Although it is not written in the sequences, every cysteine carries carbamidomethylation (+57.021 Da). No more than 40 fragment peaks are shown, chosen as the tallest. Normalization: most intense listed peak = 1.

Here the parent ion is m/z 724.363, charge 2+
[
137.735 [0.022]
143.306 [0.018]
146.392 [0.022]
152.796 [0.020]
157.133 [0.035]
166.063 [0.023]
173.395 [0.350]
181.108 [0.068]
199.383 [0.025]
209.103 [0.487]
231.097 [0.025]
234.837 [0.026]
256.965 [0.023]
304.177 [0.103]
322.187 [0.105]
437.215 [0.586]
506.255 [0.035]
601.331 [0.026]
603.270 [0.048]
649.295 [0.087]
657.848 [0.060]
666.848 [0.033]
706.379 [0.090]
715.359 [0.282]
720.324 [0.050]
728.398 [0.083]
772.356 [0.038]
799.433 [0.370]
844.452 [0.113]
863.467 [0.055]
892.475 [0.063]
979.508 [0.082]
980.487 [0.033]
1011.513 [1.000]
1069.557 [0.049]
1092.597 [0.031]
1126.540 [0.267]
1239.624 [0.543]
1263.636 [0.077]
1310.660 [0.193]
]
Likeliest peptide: HALDPDAPIIRDD (very strong)
Modifications: none | Molecular formula: C62H98N18O22 | Theoretical neutral mass: 1446.7103 Da | Explained intensity: 76% | Bond coverage: 7 of 12 | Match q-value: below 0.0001 | Protein match: Carbon monoxide dehydrogenase large chain (cutL2, A0A0D8FV27) | Residues: 151-163 | Taxon: Ferrimicrobium acidiphilum | Termini: one end was not made by the enzyme | Order not shown by the fragments: P5-D6, P8-D12
Peak assignments: 181.108 is a(2), 209.103 is b(2), 304.177 is b(3)-H2O, 322.187 is b(3), 437.215 is b(4), 506.255 is y(9)^2+, 649.295 is b(6), 657.848 is b(12)^2+, 715.359 is prec-H2O^2+, 728.398 is y(6), 799.433 is y(7), 1011.513 is y(9), 1126.540 is y(10), 1239.624 is y(11), 1310.660 is y(12)

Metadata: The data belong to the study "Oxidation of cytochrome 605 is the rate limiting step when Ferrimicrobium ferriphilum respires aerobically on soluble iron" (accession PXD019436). Species of origin: Ferrimicrobium acidiphilum DSM 19497. Sample details: run type: fraction series; strain: DSM 19497; material: cells; fraction: basic reverse phase fraction 04. Digest: trypsin. The spectra come from Orbitrap Fusion, and fragmentation was by HCD.